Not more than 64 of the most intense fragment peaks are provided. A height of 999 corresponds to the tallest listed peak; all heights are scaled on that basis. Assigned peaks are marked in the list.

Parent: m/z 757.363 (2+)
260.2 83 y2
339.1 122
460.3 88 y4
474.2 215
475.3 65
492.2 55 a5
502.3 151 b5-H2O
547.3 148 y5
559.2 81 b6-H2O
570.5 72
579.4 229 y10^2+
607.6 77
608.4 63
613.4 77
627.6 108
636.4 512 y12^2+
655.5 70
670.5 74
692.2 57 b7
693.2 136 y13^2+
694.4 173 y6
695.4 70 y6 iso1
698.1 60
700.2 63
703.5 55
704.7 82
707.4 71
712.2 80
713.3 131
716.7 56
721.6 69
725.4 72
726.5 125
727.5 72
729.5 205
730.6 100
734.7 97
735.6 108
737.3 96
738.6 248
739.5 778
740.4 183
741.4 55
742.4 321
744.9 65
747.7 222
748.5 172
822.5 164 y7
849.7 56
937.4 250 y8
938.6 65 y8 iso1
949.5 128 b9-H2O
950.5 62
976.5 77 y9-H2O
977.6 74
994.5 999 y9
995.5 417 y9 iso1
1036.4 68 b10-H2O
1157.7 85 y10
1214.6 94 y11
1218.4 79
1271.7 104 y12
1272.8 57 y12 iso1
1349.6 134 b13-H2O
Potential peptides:
* ELGGYGDQM[Oxidation]SSLLK 99%
Modifications: oxidation on M9
Molecular formula: C64H104N16O24S
Intensity explained: 48%

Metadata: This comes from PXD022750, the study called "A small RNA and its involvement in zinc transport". The specimen is from Haloferax volcanii. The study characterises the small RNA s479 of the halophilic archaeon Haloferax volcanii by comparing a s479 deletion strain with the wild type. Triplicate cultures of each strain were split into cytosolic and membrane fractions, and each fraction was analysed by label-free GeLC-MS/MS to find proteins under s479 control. Experimental condition: strain: H66; genotype: wild type; material: cells; extract: cytosolic fraction; medium: Hv-Ca medium with uracil; time: exponential phase (OD650 0.6-0.74). For digestion, trypsin was used. MS instrument: LTQ Orbitrap Velos | fragmentation: CID. Expect fragment mass errors of up to 0.5 m/z.